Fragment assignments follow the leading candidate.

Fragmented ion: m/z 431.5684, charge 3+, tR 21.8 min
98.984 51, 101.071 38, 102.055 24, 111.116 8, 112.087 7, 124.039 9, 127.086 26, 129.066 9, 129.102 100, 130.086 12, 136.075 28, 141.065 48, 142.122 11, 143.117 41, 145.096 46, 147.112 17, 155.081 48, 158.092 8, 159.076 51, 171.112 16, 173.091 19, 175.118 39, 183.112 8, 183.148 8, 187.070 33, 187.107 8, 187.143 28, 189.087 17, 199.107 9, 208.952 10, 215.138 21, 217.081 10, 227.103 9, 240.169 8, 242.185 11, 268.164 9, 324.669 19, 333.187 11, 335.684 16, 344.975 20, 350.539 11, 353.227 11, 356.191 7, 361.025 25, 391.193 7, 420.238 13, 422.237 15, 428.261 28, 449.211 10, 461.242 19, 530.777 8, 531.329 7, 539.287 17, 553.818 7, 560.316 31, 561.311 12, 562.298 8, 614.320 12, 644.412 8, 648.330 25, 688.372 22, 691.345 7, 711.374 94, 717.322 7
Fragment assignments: y1 (175.118), y4 (428.261), y6 (614.320), y7 (711.374), y7^2+ (356.191), y8^2+ (420.238), y10^3+ (350.539), y11^2+ (553.818), b2 (187.070), y1-NH3 (158.092), y3-H2O (353.227), y5-H2O (539.287), a2 (159.076), int GPL (268.164), imm E (102.055), imm R-NH3 (112.087)
Possible sequences:
  GEGPLKPGEGPVR (99%)
Formula: C56H93N17O18
Precursor error: -3.9 ppm
Explained intensity: 28%
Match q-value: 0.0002
Taxon: Nitrospira moscoviensis
Neutral mass: 1291.683 Da
Stretches of unproven order: G1-E2, P4-L5, G8-E9, G10-V12

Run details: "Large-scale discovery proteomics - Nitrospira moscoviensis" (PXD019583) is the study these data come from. This one is from Nitrospira moscoviensis. Sample conditions: run type: fraction series; strain: M-1; genome: NZ_CP011801.1; material: cells; medium: NOB mineral salts medium with nitrite; setting: membrane bioreactor, steady state; extract: soluble protein fraction, high pH reversed-phase fractionated; fraction: high pH fraction 2. For digestion, trypsin was used. Spectra from Q Exactive.